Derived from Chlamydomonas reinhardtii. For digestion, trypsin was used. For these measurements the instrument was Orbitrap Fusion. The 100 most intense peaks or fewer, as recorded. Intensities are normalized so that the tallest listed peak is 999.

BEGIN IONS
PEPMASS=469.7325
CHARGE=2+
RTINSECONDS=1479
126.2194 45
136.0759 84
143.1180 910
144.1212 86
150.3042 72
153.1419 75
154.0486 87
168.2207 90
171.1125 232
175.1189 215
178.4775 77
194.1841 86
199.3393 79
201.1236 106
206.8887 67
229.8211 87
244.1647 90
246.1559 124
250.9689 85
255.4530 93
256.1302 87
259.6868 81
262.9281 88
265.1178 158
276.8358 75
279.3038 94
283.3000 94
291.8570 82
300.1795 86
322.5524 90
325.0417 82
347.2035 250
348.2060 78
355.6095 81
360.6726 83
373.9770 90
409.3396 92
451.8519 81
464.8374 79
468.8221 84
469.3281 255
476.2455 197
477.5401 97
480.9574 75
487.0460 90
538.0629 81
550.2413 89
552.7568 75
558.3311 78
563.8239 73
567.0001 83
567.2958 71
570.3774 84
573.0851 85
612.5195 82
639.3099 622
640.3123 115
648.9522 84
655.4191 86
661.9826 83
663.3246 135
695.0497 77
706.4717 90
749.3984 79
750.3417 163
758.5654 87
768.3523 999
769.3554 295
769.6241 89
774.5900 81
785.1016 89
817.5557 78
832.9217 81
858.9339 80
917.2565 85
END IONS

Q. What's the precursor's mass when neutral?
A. The value is 937.450 Da, the product of (m/z − 1.00728) and 2.

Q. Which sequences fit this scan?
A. AVEYETAR
How sure: high

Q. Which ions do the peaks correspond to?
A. 136.0759 -> immonium Y, 143.1180 -> a2, 144.1212 -> a2+i, 171.1125 -> b2, 175.1189 -> y1, 246.1559 -> y2, 347.2035 -> y3, 348.2060 -> y3+i, 476.2455 -> y4, 639.3099 -> y5, 640.3123 -> y5+i, 750.3417 -> y6-H2O, 768.3523 -> y6, 769.3554 -> y6+i

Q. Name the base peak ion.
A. What appears at m/z 768.3523 is y6, namely the last 6 residues (EYETAR), charge 1+.

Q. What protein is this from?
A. Cyclic phosphodiesterase (CHLRE_10g419550v5, A8ICY6), residues 231 to 238.

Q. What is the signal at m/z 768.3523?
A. The identity of the m/z 768.3523 peak is y6: the last 6 residues (EYETAR), charge 1+.